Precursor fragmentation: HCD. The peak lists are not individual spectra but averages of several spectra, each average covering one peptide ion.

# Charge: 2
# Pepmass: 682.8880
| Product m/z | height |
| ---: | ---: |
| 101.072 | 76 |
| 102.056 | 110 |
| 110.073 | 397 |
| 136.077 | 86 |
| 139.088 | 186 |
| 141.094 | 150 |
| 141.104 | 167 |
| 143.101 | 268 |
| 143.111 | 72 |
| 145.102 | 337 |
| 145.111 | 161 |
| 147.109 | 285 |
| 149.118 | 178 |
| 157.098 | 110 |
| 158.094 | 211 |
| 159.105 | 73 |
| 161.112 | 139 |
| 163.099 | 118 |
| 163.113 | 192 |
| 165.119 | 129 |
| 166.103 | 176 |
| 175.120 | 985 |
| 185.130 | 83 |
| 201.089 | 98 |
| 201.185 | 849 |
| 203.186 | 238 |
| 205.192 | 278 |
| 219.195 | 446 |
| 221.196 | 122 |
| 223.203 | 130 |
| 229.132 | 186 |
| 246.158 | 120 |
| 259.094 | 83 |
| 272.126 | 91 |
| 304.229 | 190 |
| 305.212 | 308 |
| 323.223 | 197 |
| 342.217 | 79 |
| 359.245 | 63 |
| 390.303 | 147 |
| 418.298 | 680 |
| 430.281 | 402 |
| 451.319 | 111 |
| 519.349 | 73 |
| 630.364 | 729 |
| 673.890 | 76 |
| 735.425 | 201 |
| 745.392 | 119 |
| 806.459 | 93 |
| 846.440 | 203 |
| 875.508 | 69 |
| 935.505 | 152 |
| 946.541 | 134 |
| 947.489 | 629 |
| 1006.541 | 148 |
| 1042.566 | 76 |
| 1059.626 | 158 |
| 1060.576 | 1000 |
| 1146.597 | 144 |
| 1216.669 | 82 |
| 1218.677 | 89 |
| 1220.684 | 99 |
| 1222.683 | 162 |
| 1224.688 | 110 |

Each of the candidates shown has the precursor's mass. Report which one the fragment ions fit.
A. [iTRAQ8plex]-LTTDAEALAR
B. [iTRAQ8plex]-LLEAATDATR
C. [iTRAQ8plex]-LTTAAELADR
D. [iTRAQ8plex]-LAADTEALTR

Choice A, [iTRAQ8plex]-LTTDAEALAR.

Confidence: 0.99
Fragment assignments:
175.120: y1
246.158: y2
359.245: y3
430.281: y4
630.364: y6
745.392: y7
846.440: y8
947.489: y9
418.298: b1
519.349: b2
735.425: b4
806.459: b5
935.505: b6
1006.541: b7
158.094: y1-NH3
229.132: y2-NH3
342.217: y3-NH3
390.303: a1
673.890: precursor-H2O^2+
272.126: int AEA
102.056: imm(E)
305.212: intact tag